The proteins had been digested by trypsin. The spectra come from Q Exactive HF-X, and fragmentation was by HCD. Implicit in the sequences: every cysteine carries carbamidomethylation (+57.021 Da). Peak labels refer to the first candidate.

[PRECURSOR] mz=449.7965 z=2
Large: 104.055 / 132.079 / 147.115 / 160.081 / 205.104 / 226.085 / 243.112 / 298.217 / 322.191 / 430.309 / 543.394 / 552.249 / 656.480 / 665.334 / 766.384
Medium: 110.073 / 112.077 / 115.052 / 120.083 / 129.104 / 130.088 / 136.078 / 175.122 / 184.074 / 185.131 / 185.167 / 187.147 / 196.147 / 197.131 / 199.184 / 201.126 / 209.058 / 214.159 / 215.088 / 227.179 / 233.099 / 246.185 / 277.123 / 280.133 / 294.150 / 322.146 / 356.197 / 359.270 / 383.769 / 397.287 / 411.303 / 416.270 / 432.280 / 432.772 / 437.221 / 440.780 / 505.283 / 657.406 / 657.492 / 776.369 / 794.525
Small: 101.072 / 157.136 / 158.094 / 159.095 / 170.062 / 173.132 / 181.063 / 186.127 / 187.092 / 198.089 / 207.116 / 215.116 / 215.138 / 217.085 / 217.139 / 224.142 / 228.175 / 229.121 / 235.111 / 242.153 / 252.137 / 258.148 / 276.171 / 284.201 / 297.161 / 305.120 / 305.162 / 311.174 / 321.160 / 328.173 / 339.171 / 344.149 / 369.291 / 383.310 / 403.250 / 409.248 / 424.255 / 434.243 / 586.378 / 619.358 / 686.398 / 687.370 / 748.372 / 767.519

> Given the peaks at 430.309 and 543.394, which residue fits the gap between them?
Gap 113.085: leucine or isoleucine (L/I), residue mass 113.084.

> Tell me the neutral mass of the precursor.
Multiplying (m/z − 1.00728) by 2 gives a neutral mass of 897.578 Da.

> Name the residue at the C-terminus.
Lysine, written K.

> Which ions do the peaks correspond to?
101.072: Q immonium
129.104: y1-H2O
130.088: y1-NH3
147.115: y1
215.116: a2
226.085: b2-NH3
228.175: y2-H2O
243.112: b2
246.185: y2
284.201: internal-ALV
298.217: internal-IIA
339.171: b3-NH3
356.197: b3
359.270: y3
397.287: internal-IALV
411.303: internal-IIAL
430.309: y4
543.394: y5
656.480: y6
767.519: y7-NH3

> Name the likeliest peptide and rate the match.
NQIIALVK (almost certain, 99%)